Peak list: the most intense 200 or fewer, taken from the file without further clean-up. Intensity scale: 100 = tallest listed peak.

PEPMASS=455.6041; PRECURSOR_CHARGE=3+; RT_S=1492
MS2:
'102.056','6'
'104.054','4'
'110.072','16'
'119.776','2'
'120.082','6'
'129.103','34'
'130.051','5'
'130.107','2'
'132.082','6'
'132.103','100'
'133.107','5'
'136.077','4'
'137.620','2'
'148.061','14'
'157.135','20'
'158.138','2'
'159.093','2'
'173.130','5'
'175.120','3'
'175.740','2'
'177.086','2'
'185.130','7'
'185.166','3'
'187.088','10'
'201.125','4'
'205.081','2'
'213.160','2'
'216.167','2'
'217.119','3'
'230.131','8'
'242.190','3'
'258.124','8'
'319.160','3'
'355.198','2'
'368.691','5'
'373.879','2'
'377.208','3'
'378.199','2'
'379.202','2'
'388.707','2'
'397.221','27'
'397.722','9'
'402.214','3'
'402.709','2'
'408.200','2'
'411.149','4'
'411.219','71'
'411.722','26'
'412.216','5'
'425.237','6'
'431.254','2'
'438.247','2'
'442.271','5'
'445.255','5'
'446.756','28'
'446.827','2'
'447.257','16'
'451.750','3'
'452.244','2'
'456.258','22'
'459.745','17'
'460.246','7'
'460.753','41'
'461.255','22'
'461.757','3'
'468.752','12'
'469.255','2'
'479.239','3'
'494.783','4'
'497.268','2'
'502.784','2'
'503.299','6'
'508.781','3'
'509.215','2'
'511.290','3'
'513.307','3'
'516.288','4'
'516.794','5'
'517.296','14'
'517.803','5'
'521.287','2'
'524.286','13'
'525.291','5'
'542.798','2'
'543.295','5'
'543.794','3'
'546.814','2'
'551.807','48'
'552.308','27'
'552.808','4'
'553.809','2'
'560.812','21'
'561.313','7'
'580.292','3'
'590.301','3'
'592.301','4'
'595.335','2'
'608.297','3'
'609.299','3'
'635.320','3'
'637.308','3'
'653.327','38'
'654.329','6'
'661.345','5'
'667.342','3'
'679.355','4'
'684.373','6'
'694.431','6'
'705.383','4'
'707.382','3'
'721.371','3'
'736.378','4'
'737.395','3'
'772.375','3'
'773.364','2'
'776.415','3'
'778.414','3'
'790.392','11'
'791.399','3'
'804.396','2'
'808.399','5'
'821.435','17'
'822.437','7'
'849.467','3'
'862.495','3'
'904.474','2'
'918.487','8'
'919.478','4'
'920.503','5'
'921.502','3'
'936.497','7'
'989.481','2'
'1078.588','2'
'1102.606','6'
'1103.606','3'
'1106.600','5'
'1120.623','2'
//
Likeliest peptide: ALKEAGNHVISII
Reliability: 0.99
PTMs: none
Matched intensity: 50%
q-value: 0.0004
Measured neutral mass: 1363.790 Da
Peptide ends: one end was not made by the enzyme
Stretches of unproven order: A1-L2, K3-E4, G6-N7
Peak identities:
mz,ion
132.103,y1+
411.219,b8++
551.807,b11-H2O++
460.753,b9++
552.308,b11-H2O++ M+1
411.722,b8++ M+1
461.255,b9++ M+1
560.812,b11++
157.135,a2+
821.435,b8+
110.072,imm. H
517.296,b10++
185.130,b2+
822.437,b8+ M+1
561.313,b11++ M+1
425.237,b4-NH3+
684.373,b7+
102.056,imm. E
1102.606,b11-H2O+
920.503,b9+
133.107,y1+ M+1
442.271,b4+
173.130,int(IS-CO)
552.808,b11-H2O++ M+2
201.125,int(IS)
1103.606,b11-H2O+ M+1
513.307,b5+
461.757,b9++ M+2
921.502,b9+ M+1
402.214,b8-H2O++
508.781,b10-NH3++
242.190,int(LK)
667.342,b7-NH3+
185.166,int(VI-CO)
451.750,b9-H2O++
1120.623,b11+
158.138,a2+ M+1
804.396,b8-NH3+
452.244,b9-NH3++
213.160,int(VI)
402.709,b8-NH3++
408.200,int(GNHV)

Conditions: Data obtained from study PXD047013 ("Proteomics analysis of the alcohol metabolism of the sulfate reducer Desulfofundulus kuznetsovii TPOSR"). The sample originates from Desulfofundulus sp. TPOSR. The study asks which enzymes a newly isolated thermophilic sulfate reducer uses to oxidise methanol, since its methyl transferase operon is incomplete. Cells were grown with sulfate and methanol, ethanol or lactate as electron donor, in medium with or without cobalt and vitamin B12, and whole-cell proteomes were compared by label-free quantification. Recorded for this sample: strain: TPOSR (DSM 110707); genome: GCF_011393055.1; material: cells; time: mid-exponential phase. Digestion was done with trypsin. Spectra were acquired by HCD fragmentation; the instrument was Orbitrap Exploris 480.